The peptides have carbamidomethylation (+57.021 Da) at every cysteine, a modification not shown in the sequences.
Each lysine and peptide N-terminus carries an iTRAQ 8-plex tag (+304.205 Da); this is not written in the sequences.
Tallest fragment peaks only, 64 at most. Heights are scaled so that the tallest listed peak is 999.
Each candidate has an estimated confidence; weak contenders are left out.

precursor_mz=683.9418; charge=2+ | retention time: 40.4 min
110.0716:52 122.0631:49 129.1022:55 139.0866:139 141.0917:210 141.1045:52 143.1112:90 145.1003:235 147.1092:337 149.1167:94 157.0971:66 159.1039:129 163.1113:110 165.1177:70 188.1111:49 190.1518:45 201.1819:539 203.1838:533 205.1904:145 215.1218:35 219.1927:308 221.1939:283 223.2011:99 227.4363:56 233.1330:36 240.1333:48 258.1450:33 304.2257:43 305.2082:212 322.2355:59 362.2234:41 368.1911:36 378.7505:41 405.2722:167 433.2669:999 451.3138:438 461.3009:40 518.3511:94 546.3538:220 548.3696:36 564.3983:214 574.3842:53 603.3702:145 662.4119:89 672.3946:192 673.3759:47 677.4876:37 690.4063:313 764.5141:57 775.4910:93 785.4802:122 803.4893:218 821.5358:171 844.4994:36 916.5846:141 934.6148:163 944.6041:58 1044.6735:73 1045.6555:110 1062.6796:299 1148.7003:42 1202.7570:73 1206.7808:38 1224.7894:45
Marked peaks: 451.31 is y1+ +K, 564.40 is y2+ +L, 677.49 is y3+ +I, 764.51 is y4+ +S, 821.54 is y5+ +G, 934.61 is y6+ +L, 433.27 is b1+ +Q, 546.35 is b2+ +L, 603.37 is b3+ +G, 690.41 is b4+ +S, 803.49 is b5+ +I, 916.58 is b6+ +L, 672.39 is b4-H2O+, 673.38 is b4-NH3+, 785.48 is b5-H2O+, 405.27 is a1+, 518.35 is a2+, 662.41 is a4+, 775.49 is a5+, 240.13 is internal LGS-H2O, 258.15 is internal LGS
Sequence: QLGSILK, tentative, 50% / QLGSLLK, tentative, 50%
These differ only by I and L, which have the same mass.
Neutral mass: 1365.869 Da

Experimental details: Species sampled: Capra hircus. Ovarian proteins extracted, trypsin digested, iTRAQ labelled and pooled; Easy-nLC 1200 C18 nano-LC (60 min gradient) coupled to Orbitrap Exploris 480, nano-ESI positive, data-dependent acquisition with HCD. The sample: strain: Anhui white goat; material: ovary; itraq mix: prepubertal and pubertal ovaries. The protease here was trypsin.